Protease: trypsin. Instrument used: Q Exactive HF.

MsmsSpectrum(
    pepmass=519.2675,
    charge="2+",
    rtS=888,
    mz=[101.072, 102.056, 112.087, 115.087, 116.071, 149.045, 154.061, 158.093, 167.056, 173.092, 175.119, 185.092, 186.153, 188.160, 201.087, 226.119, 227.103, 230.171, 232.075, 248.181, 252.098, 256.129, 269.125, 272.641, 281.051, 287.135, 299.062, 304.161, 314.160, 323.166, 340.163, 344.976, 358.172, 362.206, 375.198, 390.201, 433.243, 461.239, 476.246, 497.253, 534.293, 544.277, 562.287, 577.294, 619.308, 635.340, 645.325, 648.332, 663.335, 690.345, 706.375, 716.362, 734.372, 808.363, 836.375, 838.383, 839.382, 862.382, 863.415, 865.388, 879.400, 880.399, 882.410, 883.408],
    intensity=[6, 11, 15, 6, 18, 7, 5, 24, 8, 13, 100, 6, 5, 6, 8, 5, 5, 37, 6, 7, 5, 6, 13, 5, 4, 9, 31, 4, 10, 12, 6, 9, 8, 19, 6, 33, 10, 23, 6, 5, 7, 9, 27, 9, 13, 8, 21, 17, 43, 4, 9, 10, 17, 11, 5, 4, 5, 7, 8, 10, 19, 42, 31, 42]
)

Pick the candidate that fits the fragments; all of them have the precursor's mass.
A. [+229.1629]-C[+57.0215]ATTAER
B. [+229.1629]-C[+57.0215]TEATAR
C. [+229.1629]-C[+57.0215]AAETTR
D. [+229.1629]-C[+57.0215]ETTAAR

It is A, [+229.1629]-C[+57.0215]ATTAER.

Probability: 99%
Labelled peaks: 175.119 y1; 304.161 y2; 375.198 y3; 476.246 y4; 577.294 y5; 648.332 y6; 390.201 b1; 461.239 b2; 562.287 b3; 663.335 b4; 734.372 b5; 863.415 b6; 158.093 y1-NH3; 287.135 y2-NH3; 358.172 y3-NH3; 544.277 b3-H2O; 645.325 b4-H2O; 716.362 b5-H2O; 362.206 a1; 433.243 a2; 534.293 a3; 635.340 a4; 706.375 a5; 173.092 internal-AT; 201.087 internal-AE; 102.056 imm(E); 112.087 imm(R-NH3); 230.171 intact tag